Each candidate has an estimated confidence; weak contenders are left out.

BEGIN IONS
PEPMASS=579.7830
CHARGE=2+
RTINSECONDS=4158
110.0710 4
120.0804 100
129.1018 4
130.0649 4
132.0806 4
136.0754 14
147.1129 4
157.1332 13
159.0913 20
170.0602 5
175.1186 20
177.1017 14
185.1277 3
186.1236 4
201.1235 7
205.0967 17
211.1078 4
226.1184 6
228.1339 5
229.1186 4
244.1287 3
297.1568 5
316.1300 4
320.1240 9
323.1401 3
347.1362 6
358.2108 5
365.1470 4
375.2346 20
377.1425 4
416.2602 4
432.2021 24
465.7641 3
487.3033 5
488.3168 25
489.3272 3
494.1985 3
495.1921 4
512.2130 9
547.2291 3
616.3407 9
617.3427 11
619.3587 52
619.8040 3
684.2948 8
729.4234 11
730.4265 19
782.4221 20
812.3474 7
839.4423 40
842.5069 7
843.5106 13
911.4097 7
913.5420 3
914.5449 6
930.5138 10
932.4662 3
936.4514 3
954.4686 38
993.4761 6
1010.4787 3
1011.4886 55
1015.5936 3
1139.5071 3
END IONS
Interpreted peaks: [(175.12, "y_1 +R"), (375.23, "y_3 +TV"), (488.32, "y_4 +I"), (619.36, "y_5 +M"), (782.42, "y_6 +Y"), (839.44, "y_7 +G"), (954.47, "y_8 +D"), (1011.49, "y_9 +G"), (205.10, "b_2 +FG"), (320.12, "b_3 +D"), (377.14, "b_4 +G"), (358.21, "y_3-17"), (936.45, "y_8-18"), (993.48, "y_9-18"), (177.10, "a_2"), (201.12, "int TV"), (120.08, "imm(F)"), (136.08, "imm(Y)")]
Proposed sequence: FGDGYMITVR 0.99
Calculated monoisotopic mass: 1157.5539 Da
Mass error: -2.1 ppm
Share of listed intensity explained: 60%
Backbone bonds with an ion: 8 of 9
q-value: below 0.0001
Protein match: ATP-binding cassette sub-family A member 2 (ABCA2, Q9BZC7)
Position in protein: 2276-2285
Species: Homo sapiens
Order taken from the database: T8-V9

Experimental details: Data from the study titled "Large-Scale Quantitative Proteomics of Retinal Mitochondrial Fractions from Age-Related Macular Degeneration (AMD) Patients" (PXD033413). This one is from Homo sapiens. Protein digestion was performed with trypsin. Which instrument? Orbitrap Fusion Lumos.